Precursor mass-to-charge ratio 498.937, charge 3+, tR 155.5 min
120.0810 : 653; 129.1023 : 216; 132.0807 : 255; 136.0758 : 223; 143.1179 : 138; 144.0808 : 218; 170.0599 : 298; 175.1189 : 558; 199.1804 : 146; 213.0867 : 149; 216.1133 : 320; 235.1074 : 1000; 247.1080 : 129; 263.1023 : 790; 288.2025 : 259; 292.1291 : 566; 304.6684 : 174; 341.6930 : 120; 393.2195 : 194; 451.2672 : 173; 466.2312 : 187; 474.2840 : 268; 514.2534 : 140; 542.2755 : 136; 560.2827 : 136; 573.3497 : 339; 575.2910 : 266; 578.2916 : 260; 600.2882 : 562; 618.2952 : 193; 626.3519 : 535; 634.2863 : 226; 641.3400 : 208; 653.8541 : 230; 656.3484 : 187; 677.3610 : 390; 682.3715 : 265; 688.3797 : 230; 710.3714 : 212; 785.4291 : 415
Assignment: [Carbamidomethyl]-WNRPVPDVWLR
Estimated confidence: 0.85
PTMs: carbamidomethylation on the N-terminus
Molecular formula: C70H103N21O16
Theoretical neutral mass: 1493.7892 Da
Intensity explained: 29%
Measured neutral mass: 1493.789 Da
Fragment ions:
ion	m/z
y1	175.1189
a1	216.1133
y2	288.2025
y6++	393.2195
y3	474.2840
b3	514.2534
y4	573.3497
y10++	626.3519
y5	688.3797
b5	710.3714
y6	785.4291

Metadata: Sample details: organism: Synechococcus; treatment: uninfected. Digestion protease: trypsin. The fragmentation method was HCD, and the measurements were made on Q Exactive.